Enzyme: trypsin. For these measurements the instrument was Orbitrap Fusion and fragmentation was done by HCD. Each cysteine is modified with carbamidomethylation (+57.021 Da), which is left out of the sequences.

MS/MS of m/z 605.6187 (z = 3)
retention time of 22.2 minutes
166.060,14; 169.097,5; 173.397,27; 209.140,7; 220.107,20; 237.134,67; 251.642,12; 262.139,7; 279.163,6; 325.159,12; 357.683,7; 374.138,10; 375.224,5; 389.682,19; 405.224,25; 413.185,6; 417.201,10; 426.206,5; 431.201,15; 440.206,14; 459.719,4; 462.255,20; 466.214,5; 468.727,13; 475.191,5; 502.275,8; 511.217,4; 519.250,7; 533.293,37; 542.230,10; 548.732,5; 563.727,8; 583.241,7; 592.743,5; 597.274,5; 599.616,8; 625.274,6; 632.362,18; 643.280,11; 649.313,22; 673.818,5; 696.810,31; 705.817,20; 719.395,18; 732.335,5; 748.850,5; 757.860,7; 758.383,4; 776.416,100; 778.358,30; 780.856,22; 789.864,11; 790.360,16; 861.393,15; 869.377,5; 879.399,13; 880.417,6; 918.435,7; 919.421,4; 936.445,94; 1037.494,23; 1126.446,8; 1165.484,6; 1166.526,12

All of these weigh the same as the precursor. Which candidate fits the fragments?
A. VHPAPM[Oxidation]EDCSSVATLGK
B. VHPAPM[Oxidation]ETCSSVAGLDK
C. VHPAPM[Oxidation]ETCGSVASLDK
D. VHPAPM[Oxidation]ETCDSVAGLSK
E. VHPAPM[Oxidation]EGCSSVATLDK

Choice C (VHPAPM[Oxidation]ETCGSVASLDK). b and y ions that find a matching peak: 13 for A, 22 for B, 25 for C, 18 for D and 15 for E.

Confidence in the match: almost certain
Peak labels:
PA internal	169.097
a2	209.140
b2	237.134
b5++	251.642
y2	262.139
b6++	325.159
PM[Oxidation]E internal	374.138
y3	375.224
b7++	389.682
b4	405.224
PAPM[Oxidation] internal	413.185
b8-H2O++	431.201
b8++	440.206
y9-H2O++	459.719
y4	462.255
y9++	468.727
b5	502.275
b9-H2O++	511.217
y10++	519.250
y5	533.293
PAPM[Oxidation]E internal	542.230
b10++	548.732
b11-H2O++	583.241
precursor-H2O+++	599.616
y6	632.362
PAPM[Oxidation]ET internal	643.280
b6	649.313
y13-CH4SO++	673.818
y13-H2O++	696.810
y13++	705.817
y7	719.395
y14-H2O++	732.335
y15-CH4SO++	757.860
y8	776.416
b7	778.358
y15-H2O++	780.856
y15++	789.864
y15++ isotope	790.360
b8-H2O	861.393
b8	879.399
y9-H2O	918.435
y9-NH3	919.421
y9	936.445
y10	1037.494
b11-H2O	1165.484
y11	1166.526